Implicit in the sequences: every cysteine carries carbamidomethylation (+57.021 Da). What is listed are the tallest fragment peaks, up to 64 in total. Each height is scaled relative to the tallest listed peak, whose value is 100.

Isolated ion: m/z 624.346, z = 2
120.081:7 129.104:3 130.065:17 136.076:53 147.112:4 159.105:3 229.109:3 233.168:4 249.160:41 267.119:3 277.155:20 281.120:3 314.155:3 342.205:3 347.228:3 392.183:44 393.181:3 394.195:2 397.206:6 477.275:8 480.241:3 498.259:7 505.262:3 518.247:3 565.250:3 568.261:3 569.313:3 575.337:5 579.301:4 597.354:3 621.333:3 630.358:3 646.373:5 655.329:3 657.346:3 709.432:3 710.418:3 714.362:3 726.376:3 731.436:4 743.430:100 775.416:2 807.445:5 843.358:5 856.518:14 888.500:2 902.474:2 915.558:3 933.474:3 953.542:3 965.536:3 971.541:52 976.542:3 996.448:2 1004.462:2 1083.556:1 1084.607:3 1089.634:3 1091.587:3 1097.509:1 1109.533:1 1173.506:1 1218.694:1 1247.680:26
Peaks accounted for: 147.112 = y1 +K | 347.228 = y3 +TV | 575.337 = y5 +LD | 646.373 = y6 +A | 743.430 = y7 +P | 856.518 = y8 +L | 971.541 = y9 +D | 1084.607 = y10 +L | 277.155 = b2 +YL | 392.183 = b3 +D | 505.262 = b4 +L | 129.104 = y1-H2O | 953.542 = y9-H2O | 477.275 = y9-H2O++ | 1083.556 = b10-H2O | 249.160 = a2 | 1247.680 = prec | 397.206 = int DLPA | 498.259 = int PALDT | 136.076 = Imm-Y
Top candidate: YLDLPALDTVK (confidence 99%)
Explained intensity: 74%
Bond coverage: 8 of 10
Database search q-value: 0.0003
Precursor neutral mass: 1246.677 Da
Stretches of unproven order: L7-D8, T9-V10

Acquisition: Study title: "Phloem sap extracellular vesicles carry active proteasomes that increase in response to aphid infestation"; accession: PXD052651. organism=Cucumis melo var. momordica. Sample conditions: material: phloem sap extracellular vesicles. The digesting enzyme was trypsin. Which instrument? TripleTOF 5600.